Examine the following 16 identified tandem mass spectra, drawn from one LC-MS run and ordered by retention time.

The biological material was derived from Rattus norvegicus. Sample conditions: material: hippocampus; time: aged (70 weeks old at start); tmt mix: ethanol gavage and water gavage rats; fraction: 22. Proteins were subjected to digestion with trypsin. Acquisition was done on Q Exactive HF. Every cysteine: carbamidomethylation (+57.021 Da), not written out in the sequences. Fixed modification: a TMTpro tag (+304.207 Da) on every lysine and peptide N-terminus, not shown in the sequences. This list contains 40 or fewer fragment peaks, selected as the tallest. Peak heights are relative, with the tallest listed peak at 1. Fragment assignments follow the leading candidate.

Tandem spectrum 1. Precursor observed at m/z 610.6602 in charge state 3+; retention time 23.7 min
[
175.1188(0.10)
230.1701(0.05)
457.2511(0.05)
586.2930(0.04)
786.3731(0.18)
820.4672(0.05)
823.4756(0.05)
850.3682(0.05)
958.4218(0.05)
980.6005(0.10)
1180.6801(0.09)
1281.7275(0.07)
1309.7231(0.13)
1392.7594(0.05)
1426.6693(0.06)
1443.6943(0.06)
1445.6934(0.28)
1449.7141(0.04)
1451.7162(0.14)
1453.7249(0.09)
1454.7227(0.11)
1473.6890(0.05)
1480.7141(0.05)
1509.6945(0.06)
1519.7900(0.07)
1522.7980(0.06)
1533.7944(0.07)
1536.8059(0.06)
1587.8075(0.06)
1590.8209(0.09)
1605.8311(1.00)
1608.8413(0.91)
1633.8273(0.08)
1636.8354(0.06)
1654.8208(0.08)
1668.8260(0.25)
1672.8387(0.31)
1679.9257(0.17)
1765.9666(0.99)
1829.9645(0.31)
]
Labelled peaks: y1 +R at 175.1188, y7 at 850.3682, y10 +KGD at 1454.7227, b4 at 980.6005, b6 +AE at 1180.6801, b7 +E at 1309.7231, y4-CH4SO at 457.2511, y5-CH4SO at 586.2930, y7-CH4SO at 786.3731, y9-CH4SO at 958.4218, b8-CH4SO at 1392.7594, a7 at 1281.7275, prec at 1829.9645
Candidate: AKGDAEEM(ox)AQR, probability 90%
PTMs: oxidation on M8; Molecular formula: C63[13C]14H130N18[15N]4O26S; Intensity explained: 20%; Measured neutral mass: 1828.959 Da; Order not fixed by the main ion series: K2-D4, A5-E6, M8-Q10

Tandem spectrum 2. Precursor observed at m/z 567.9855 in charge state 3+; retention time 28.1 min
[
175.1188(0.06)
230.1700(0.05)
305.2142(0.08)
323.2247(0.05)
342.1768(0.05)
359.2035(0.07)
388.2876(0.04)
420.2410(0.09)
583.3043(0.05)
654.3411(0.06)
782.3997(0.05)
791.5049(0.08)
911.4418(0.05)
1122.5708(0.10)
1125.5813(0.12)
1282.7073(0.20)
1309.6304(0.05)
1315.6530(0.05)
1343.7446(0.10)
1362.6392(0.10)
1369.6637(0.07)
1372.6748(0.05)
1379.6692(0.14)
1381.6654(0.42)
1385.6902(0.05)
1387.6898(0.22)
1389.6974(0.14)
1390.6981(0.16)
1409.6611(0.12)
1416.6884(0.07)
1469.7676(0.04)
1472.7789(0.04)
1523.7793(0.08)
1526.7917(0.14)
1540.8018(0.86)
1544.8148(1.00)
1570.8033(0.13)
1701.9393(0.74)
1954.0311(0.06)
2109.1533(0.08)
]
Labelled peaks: y1 +R at 175.1188, y3 +PS at 359.2035, y4 +K at 791.5049, y8 at 1282.7073, b1 +D at 420.2410, b2 +Y at 583.3043, b3 +A at 654.3411, b4 +Q at 782.3997, b5 +E at 911.4418, b6 +K at 1343.7446, y3-NH3 at 342.1768, prec at 1701.9393, whole tag at 305.2142
Candidate: DYAQEKPSR, probability 90%
PTMs: only the fixed ones; Molecular formula: C62[13C]14H122N16[15N]4O23; Intensity explained: 28%; Measured neutral mass: 1700.935 Da; Order not fixed by the main ion series: P7-S8

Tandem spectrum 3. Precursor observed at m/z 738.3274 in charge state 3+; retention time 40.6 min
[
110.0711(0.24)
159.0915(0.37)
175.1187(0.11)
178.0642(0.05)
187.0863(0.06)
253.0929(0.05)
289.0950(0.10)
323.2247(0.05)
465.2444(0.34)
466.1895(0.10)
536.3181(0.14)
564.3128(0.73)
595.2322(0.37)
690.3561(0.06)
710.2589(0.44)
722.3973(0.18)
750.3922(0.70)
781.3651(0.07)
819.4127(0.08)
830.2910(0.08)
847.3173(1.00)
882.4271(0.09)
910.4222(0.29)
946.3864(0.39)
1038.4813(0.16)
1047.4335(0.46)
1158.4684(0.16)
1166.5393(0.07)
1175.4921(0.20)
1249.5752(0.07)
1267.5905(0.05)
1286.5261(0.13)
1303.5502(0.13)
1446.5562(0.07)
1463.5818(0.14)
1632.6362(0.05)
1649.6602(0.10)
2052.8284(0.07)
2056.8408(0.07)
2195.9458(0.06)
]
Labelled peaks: y1 +R at 175.1187, y3 +CM at 466.1895, y4 +E at 595.2322, y5 +D at 710.2589, y6 +H at 847.3173, y7 +V at 946.3864, y8 +T at 1047.4335, y9 +Q at 1175.4921, y10 +Q at 1303.5502, y11 +C at 1463.5818, y12 +W at 1649.6602, b1 +C at 465.2444, b2 +V at 564.3128, b3 +W at 750.3922, b4 +C at 910.4222, b5 +Q at 1038.4813, b6 +Q at 1166.5393, b7 +T at 1267.5905, y6-NH3 at 830.2910, y9-NH3 at 1158.4684, y10-NH3 at 1286.5261, y11-NH3 at 1446.5562, y12-NH3 at 1632.6362, b7-H2O at 1249.5752, a2 at 536.3181, a3 at 722.3973, a4 at 882.4271, int HD at 253.0929, int CQ at 289.0950, imm H at 110.0711, imm W at 159.0915
Candidate: CVWCQQTVHDECMR, probability 99%
PTMs: only the fixed ones; Molecular formula: C84[13C]7H142N26[15N]2O28S4; Intensity explained: 93%; Measured neutral mass: 2211.960 Da; Order not fixed by the main ion series: C12-M13

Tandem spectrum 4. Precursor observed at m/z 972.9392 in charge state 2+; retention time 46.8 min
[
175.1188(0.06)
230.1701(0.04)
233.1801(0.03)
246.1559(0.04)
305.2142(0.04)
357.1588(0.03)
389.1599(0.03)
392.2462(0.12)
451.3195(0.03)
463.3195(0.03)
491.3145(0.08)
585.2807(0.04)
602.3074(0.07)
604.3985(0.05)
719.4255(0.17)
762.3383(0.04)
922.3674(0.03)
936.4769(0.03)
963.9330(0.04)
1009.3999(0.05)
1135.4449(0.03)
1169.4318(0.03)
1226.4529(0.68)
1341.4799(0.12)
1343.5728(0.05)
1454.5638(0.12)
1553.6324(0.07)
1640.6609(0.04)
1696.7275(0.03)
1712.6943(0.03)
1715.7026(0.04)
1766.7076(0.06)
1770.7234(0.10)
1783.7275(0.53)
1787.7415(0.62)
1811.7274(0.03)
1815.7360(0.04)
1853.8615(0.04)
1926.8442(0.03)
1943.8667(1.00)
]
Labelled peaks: y1 +R at 175.1188, y2 +A at 246.1559, y5 +PVC at 602.3074, y6 +C at 762.3383, y7 +C at 922.3674, y8 +S at 1009.3999, y9 +C at 1169.4318, y10 +G at 1226.4529, y11 +D at 1341.4799, y12 +L at 1454.5638, y13 +V at 1553.6324, b1 +S at 392.2462, b2 +V at 491.3145, b3 +L at 604.3985, b4 +D at 719.4255, b6 +GC at 936.4769, b9 +SCC at 1343.5728, y3-NH3 at 389.1599, y5-NH3 at 585.2807, a2 at 463.3195, prec-H2O 2+ at 963.9330, int CPV at 357.1588, whole tag at 305.2142
Candidate: SVLDGCSCCPVCAR, probability 99%
PTMs: only the fixed ones; Molecular formula: C70[13C]7H130N22[15N]2O26S4; Intensity explained: 43%; Measured neutral mass: 1943.864 Da; Order not fixed by the main ion series: P10-C12

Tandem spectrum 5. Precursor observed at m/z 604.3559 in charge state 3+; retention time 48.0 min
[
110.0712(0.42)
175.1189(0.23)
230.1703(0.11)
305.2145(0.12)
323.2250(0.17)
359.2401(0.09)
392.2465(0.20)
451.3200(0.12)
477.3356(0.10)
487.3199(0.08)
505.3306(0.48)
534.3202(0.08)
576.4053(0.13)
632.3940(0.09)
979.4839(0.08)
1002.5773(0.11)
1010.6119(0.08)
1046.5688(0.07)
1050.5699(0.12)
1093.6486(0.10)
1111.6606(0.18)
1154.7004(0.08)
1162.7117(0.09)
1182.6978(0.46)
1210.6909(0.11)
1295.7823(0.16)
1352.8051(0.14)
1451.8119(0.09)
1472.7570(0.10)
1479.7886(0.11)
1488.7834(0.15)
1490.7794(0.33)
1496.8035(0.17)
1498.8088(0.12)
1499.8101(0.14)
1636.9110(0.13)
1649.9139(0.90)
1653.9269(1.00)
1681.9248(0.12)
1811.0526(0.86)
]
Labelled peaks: y1 +R at 175.1189, y3 +AL at 359.2401, y7 at 1162.7117, b1 +S at 392.2465, b3 +AA at 534.3202, b6 +DKE at 1210.6909, a6 at 1182.6978, prec at 1811.0526, whole tag at 305.2145
Candidate: SAADKELEALR, probability 90%
PTMs: only the fixed ones; Molecular formula: C66[13C]14H137N17[15N]4O25; Intensity explained: 27%; Measured neutral mass: 1810.046 Da; Order not fixed by the main ion series: K5-E6, L7-E8, A9-L10

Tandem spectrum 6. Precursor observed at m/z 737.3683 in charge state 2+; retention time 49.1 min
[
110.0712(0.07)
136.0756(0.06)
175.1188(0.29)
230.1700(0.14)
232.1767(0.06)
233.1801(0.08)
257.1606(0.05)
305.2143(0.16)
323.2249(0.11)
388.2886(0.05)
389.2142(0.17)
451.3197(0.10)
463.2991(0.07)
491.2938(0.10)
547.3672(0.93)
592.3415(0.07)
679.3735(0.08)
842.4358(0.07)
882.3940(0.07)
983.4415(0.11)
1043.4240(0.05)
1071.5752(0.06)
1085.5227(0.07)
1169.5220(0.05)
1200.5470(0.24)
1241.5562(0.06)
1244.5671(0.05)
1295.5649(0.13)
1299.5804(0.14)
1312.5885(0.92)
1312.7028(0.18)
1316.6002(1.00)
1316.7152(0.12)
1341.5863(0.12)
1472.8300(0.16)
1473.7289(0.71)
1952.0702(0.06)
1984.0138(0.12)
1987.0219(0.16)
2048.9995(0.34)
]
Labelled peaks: y1 +R at 175.1188, y3 +DV at 389.2142, y7 at 882.3940, y8 +T at 983.4415, b1 +W at 491.2938, b2 +T at 592.3415, b3 +S at 679.3735, b4 +Y at 842.4358, b6 +QD at 1085.5227, b7 +D at 1200.5470, y2-NH3 at 257.1606, a1 at 463.2991, prec at 1473.7289, imm Y at 136.0756, whole tag at 305.2143
Candidate: WTSYQDDVR, probability 99%
PTMs: only the fixed ones; Molecular formula: C59[13C]7H97N15[15N]2O21; Intensity explained: 30%; Measured neutral mass: 1472.722 Da; Order not fixed by the main ion series: Q5-D6

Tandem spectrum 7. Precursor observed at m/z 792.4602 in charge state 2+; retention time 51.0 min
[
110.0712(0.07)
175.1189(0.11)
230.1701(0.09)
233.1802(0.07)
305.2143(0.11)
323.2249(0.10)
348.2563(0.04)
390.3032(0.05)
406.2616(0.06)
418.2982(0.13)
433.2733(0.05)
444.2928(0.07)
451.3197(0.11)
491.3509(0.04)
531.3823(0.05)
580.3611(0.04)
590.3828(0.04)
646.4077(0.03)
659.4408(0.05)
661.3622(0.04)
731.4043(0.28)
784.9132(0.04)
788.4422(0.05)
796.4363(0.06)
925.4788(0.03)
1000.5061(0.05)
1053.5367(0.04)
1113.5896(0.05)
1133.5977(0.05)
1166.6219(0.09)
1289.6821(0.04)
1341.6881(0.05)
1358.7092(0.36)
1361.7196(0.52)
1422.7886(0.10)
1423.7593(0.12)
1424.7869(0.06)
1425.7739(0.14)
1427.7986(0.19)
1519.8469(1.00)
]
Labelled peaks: y1 +K at 451.3197, y2 +E at 580.3611, y4 +SE at 796.4363, y5 +E at 925.4788, y6 +Q at 1053.5367, y7 +L at 1166.6219, b1 +I at 418.2982, b2 +L at 531.3823, b3 +Q at 659.4408, b7 at 1133.5977, a1 at 390.3032, whole tag at 305.2143
Candidate: ILQESEEK, probability 99%
PTMs: only the fixed ones; Molecular formula: C57[13C]14H120N12[15N]4O23; Intensity explained: 18%; Measured neutral mass: 1582.906 Da; Order not fixed by the main ion series: S5-E6

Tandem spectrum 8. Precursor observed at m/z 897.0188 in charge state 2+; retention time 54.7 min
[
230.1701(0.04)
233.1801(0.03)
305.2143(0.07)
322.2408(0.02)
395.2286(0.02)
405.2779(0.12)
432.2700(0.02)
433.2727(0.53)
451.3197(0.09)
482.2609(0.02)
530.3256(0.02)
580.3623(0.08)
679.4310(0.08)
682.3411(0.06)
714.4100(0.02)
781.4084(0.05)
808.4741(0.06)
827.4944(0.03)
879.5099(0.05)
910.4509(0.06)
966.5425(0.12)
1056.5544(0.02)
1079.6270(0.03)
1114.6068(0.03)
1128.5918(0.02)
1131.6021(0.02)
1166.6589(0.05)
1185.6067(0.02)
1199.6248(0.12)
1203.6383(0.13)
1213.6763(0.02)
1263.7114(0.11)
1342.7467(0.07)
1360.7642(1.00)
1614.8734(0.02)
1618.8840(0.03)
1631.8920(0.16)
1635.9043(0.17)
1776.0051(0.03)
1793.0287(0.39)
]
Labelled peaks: y1 +K at 451.3197, y2 +E at 580.3623, y3 +V at 679.4310, y4 +E at 808.4741, y5 +A at 879.5099, y6 +S at 966.5425, y7 +I at 1079.6270, y8 +S at 1166.6589, y9 +P at 1263.7114, y10 +P at 1360.7642, b1 +Q at 433.2727, b2 +P at 530.3256, b4 +PS at 714.4100, b5 +I at 827.4944, b8 +SAE at 1114.6068, b9 +V at 1213.6763, y10-H2O at 1342.7467, a1 at 405.2779, prec at 1793.0287, int PPSI at 395.2286, int PPSIS at 482.2609, whole tag at 305.2143
Candidate: QPPSISAEVEK, probability 99%
PTMs: only the fixed ones; Molecular formula: C67[13C]14H135N15[15N]4O25; Intensity explained: 75%; Measured neutral mass: 1792.023 Da; Order not fixed by the main ion series: none

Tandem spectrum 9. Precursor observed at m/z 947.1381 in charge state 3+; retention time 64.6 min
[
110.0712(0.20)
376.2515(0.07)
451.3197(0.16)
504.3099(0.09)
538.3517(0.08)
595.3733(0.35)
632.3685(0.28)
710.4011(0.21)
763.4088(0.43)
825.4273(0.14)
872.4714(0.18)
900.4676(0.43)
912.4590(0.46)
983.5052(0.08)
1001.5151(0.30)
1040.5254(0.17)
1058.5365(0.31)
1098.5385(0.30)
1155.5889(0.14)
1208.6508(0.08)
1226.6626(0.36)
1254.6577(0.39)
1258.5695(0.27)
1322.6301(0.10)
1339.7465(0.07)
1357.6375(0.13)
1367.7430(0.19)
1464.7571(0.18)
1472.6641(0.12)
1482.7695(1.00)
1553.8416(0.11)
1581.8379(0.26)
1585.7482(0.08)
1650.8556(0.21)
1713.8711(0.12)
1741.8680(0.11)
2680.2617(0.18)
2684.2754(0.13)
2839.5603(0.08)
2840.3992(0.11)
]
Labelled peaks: y1 +K at 451.3197, y2 +S at 538.3517, y3 +G at 595.3733, y4 +D at 710.4011, y5 +D at 825.4273, y6 +S at 912.4590, y7 +W at 1098.5385, y8 +C at 1258.5695, y9 +V at 1357.6375, y10 +D at 1472.6641, y11 +L at 1585.7482, b1 +A at 376.2515, b2 +Q at 504.3099, b3 +Q at 632.3685, b4 +M at 763.4088, b5 +H at 900.4676, b6 +T at 1001.5151, b7 +G at 1058.5365, b8 +P at 1155.5889, b9 +V at 1254.6577, b10 +L at 1367.7430, b11 +D at 1482.7695, b12 +V at 1581.8379, b13 +C at 1741.8680, b6-H2O at 983.5052, b7-H2O at 1040.5254, b11-H2O at 1464.7571, a5 at 872.4714, a9 at 1226.6626, a10 at 1339.7465, a12 at 1553.8416, a13 at 1713.8711, imm H at 110.0712
Candidate: AQQMHTGPVLDVCWSDDGSK, probability 99%
PTMs: only the fixed ones; Molecular formula: C109[13C]14H193N29[15N]4O39S2; Intensity explained: 90%; Measured neutral mass: 2838.392 Da; Order not fixed by the main ion series: none

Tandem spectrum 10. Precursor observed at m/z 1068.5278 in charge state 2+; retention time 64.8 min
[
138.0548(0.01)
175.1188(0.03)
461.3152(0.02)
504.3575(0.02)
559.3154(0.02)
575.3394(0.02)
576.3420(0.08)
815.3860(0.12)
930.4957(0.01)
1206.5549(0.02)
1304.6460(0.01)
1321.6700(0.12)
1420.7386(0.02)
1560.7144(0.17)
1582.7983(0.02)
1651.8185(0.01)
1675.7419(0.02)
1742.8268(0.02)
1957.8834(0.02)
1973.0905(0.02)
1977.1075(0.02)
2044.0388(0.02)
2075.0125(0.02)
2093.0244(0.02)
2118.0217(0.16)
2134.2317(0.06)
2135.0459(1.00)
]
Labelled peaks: y1 +R at 175.1188, y6 at 815.3860, y9 +LYD at 1206.5549, y12 +PQE at 1560.7144, y13 +D at 1675.7419, b1 +R at 461.3152, b2 +D at 576.3420, b5 +PQE at 930.4957, b8 +LYD at 1321.6700, b9 +V at 1420.7386, b2-NH3 at 559.3154, b8-NH3 at 1304.6460
Candidate: RDPQELYDVYCFAR, probability 90%
PTMs: only the fixed ones; Molecular formula: C89[13C]7H143N23[15N]2O28S; Intensity explained: 31%; Measured neutral mass: 2135.041 Da; Order not fixed by the main ion series: P3-E5, L6-D8, Y10-A13

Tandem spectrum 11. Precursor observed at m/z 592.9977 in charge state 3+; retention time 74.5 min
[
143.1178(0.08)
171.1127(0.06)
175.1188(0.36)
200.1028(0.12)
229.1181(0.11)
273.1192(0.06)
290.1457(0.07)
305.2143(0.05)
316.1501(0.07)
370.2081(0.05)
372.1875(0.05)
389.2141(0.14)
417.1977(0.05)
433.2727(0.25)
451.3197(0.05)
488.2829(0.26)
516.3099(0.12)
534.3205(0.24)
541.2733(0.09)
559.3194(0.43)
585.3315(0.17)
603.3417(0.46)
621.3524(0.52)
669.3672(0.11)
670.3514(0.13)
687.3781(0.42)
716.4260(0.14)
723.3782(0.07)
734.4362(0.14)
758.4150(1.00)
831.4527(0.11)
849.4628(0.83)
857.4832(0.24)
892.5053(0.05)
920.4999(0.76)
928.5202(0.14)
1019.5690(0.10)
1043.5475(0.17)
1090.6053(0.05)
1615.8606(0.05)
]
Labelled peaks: y1 +R at 175.1188, y2 +D at 290.1457, y3 +V at 389.2141, y4 +V at 488.2829, y5 +A at 559.3194, y6 +Q at 687.3781, y7 +A at 758.4150, y8 +V at 857.4832, y9 +A at 928.5202, y10 +D at 1043.5475, b1 +Q at 433.2727, b2 +T at 534.3205, b3 +S at 621.3524, b4 +L at 734.4362, b5 +D at 849.4628, b6 +A at 920.4999, b7 +V at 1019.5690, b8 +A at 1090.6053, y2-NH3 at 273.1192, y3-NH3 at 372.1875, y6-H2O at 669.3672, y6-NH3 at 670.3514, b2-H2O at 516.3099, b3-H2O at 603.3417, b4-H2O at 716.4260, b5-H2O at 831.4527, a6 at 892.5053, int AV-CO at 143.1178, int AV at 171.1127, int AQ at 200.1028, int LD at 229.1181, int SLD at 316.1501, int AVAQ at 370.2081, int TSLD at 417.1977, whole tag at 305.2143
Candidate: QTSLDAVAQAVVDR, probability 99%
PTMs: only the fixed ones; Molecular formula: C69[13C]7H130N20[15N]2O26; Intensity explained: 95%; Measured neutral mass: 1775.971 Da; Order not fixed by the main ion series: none

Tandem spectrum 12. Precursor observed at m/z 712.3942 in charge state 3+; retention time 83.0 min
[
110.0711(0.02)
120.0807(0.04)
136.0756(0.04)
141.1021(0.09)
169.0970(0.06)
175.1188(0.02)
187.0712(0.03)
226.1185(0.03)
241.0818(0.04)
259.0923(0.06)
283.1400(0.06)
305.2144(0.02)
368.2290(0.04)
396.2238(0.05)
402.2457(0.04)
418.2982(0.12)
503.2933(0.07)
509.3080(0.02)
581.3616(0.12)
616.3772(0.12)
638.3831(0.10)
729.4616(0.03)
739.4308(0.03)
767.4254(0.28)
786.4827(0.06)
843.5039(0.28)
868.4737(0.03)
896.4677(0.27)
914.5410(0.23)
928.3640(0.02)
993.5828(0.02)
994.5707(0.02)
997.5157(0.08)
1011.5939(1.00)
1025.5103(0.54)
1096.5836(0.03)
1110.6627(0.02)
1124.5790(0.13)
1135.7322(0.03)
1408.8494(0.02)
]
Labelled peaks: y1 +R at 175.1188, y4 +GIG at 402.2457, y5 +T at 503.2933, y6 +I at 616.3772, y7 +I at 729.4616, y8 +G at 786.4827, y9 +G at 843.5039, y10 +A at 914.5410, y11 +P at 1011.5939, y12 +V at 1110.6627, b1 +L at 418.2982, b2 +Y at 581.3616, b3 +G at 638.3831, b4 +E at 767.4254, b5 +E at 896.4677, b6 +E at 1025.5103, b7 +V at 1124.5790, y11-H2O at 993.5828, y11-NH3 at 994.5707, a4 at 739.4308, a5 at 868.4737, a6 at 997.5157, a7 at 1096.5836, int PA-CO at 141.1021, int PA at 169.0970, int GE at 187.0712, int PAG at 226.1185, int EE-H2O at 241.0818, int EE at 259.0923, int PAGG at 283.1400, int PAGGI at 396.2238, int PAGGII at 509.3080, imm Y at 136.0756, whole tag at 305.2144
Candidate: LYGEEEVPAGGIITGIGR, probability 99%
PTMs: only the fixed ones; Molecular formula: C89[13C]7H156N22[15N]2O30; Intensity explained: 96%; Measured neutral mass: 2134.161 Da; Order not fixed by the main ion series: G15-G17

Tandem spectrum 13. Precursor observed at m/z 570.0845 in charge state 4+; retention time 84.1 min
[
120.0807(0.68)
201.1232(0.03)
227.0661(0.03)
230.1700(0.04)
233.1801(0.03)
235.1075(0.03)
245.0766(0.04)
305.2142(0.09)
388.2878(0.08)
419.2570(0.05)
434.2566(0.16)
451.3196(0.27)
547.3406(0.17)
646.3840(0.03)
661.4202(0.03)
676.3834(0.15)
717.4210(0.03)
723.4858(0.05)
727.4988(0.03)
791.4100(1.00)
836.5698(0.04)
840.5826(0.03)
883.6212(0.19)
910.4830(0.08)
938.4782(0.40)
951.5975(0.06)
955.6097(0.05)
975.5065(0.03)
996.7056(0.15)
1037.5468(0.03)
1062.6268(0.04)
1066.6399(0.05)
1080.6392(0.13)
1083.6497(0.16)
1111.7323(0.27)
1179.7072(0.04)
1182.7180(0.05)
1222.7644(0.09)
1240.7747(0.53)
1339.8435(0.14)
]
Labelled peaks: y1 +K at 451.3196, y2 +K at 883.6212, y3 +L at 996.7056, y4 +D at 1111.7323, y5 +E at 1240.7747, y6 +V at 1339.8435, b1 +E at 434.2566, b2 +L at 547.3406, b3 +E at 676.3834, b4 +D at 791.4100, b5 +F at 938.4782, b6 +V at 1037.5468, y5-H2O at 1222.7644, y6-H2O 2+ at 661.4202, a5 at 910.4830, int ED-H2O at 227.0661, int ED at 245.0766, imm F at 120.0807, whole tag at 305.2142
Candidate: ELEDFVEDLKK, probability 99%
PTMs: only the fixed ones; Molecular formula: C85[13C]21H172N16[15N]6O31; Intensity explained: 81%; Measured neutral mass: 2276.309 Da; Order not fixed by the main ion series: none

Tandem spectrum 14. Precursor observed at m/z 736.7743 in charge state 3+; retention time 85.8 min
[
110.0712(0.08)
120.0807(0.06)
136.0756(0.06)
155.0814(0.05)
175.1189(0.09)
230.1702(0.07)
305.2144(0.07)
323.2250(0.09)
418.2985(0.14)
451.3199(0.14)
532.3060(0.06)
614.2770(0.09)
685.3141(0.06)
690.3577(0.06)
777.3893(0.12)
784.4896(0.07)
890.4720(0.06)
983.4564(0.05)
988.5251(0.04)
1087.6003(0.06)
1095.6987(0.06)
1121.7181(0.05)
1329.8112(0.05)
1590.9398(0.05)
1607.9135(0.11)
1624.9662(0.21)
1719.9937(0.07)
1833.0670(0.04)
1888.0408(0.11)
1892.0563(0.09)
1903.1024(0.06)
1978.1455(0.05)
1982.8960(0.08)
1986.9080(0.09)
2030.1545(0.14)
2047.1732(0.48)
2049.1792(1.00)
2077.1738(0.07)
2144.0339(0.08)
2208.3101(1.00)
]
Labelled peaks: y1 +R at 175.1189, y8 at 988.5251, y9 +V at 1087.6003, y11 +AK at 1590.9398, y13 +EL at 1833.0670, b5 at 1121.7181, b9 at 1607.9135, b12-H2O at 1903.1024, prec at 2208.3101, whole tag at 305.2144
Candidate: AELAKVEEEIVTLR, probability 90%
PTMs: only the fixed ones; Molecular formula: C86[13C]14H172N20[15N]4O30; Intensity explained: 29%; Measured neutral mass: 2207.301 Da; Order not fixed by the main ion series: E2-L3, A4-K5, I10-L13

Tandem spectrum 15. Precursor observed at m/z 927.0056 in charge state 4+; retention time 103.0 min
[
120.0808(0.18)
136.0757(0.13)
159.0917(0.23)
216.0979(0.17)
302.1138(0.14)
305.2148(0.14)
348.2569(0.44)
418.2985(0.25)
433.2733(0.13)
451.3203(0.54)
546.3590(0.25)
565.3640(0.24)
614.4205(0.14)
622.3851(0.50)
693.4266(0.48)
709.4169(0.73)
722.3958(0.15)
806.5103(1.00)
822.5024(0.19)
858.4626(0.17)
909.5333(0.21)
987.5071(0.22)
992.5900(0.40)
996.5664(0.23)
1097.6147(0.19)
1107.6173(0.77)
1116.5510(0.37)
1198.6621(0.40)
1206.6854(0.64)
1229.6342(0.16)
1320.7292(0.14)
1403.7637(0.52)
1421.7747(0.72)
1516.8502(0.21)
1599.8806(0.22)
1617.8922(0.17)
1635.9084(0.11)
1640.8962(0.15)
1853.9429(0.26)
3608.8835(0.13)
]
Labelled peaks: y1 +K at 451.3203, y2 +N at 565.3640, y3 +G at 622.3851, y4 +S at 709.4169, y5 +L at 822.5024, y6 +S at 909.5333, y7 +S at 996.5664, y8 +T at 1097.6147, y9 +T at 1198.6621, b1 +Q at 433.2733, b2 +I at 546.3590, b3 +F at 693.4266, b4 +L at 806.5103, b5 +W at 992.5900, b6 +D at 1107.6173, b7 +V at 1206.6854, b8 +N at 1320.7292, b9 +T at 1421.7747, b11 +LT at 1635.9084, b9-H2O at 1403.7637, b10-H2O at 1516.8502, b11-H2O at 1617.8922, int NT at 216.0979, int WD at 302.1138, imm F at 120.0808, imm W at 159.0917, whole tag at 305.2148
Candidate: QIFLWDVNTLTALTASNNTVTTSSLSGNK, probability 99%
PTMs: only the fixed ones; Molecular formula: C151[13C]14H268N38[15N]4O53; Intensity explained: 78%; Measured neutral mass: 3703.993 Da; Order not fixed by the main ion series: L10-T11, A12-V20

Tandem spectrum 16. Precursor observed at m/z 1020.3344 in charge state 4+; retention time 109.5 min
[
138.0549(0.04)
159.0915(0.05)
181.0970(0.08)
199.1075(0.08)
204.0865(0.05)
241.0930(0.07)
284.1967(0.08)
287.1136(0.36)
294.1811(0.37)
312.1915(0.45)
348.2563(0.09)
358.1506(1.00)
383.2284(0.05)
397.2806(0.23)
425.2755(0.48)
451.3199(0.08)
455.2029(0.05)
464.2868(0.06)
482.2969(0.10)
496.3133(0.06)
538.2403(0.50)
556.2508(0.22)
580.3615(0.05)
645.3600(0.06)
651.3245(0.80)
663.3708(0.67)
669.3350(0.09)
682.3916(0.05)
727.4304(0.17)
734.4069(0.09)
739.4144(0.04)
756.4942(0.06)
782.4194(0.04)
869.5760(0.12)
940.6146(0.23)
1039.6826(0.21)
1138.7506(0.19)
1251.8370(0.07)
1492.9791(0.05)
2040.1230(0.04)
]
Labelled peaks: y1 +K at 451.3199, y2 +E at 580.3615, y3 +F at 727.4304, b4 at 756.4942, b5 +I at 869.5760, b6 +A at 940.6146, b7 +V at 1039.6826, b8 +V at 1138.7506, b9 +L at 1251.8370, b11 +QL at 1492.9791
Candidate: QPILIAVVLQLSQQLSGINAVFYYSTSIFEK, probability 90%
PTMs: only the fixed ones; Molecular formula: C179[13C]14H307N39[15N]4O52; Intensity explained: 16%; Measured neutral mass: 4077.308 Da; Order not fixed by the main ion series: Q1-L4, Q10-L11, S12-I28